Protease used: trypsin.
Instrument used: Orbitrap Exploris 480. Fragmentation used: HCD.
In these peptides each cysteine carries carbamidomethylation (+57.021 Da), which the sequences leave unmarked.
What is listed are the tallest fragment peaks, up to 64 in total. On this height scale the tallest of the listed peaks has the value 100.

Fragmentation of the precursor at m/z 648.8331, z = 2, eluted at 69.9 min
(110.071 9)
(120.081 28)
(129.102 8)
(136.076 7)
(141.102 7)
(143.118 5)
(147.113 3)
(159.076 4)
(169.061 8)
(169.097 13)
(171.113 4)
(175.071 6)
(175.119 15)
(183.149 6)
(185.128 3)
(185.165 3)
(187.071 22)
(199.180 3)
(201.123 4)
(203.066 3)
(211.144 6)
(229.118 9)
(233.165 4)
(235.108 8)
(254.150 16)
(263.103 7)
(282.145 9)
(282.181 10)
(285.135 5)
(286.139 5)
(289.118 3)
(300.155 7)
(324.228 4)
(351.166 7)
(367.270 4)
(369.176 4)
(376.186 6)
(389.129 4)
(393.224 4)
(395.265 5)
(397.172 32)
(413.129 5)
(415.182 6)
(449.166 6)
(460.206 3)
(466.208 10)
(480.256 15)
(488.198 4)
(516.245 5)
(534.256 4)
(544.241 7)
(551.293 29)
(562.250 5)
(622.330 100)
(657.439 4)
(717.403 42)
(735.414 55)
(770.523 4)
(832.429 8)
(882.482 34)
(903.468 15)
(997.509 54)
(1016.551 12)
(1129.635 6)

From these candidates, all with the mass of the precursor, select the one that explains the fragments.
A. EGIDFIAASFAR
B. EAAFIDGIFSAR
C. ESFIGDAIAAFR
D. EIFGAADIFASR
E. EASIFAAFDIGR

Candidate A. b and y ions that find a matching peak: 12 for A, 2 for B, 3 for C, 2 for D and 1 for E.

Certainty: near certain, 99%
Peaks accounted for: {"622.330": "y6", "735.414": "y7", "997.509": "y9", "717.403": "y7-H2O", "882.482": "y8", "397.172": "b4-H2O", "551.293": "y5", "120.081": "imm F", "187.071": "b2", "175.119": "y1", "480.256": "y4", "282.145": "b3-H2O", "229.118": "internal-ID", "235.108": "internal-SF", "169.061": "b2-H2O", "300.155": "b3", "544.241": "b5-H2O", "263.103": "internal-DF", "376.186": "internal-IDF", "415.182": "b4", "143.118": "internal-GI-CO", "286.139": "internal-GID", "562.250": "b5", "159.076": "a2", "534.256": "a5", "201.123": "internal-ID-CO", "171.113": "internal-GI", "393.224": "y3", "185.128": "internal-IA"}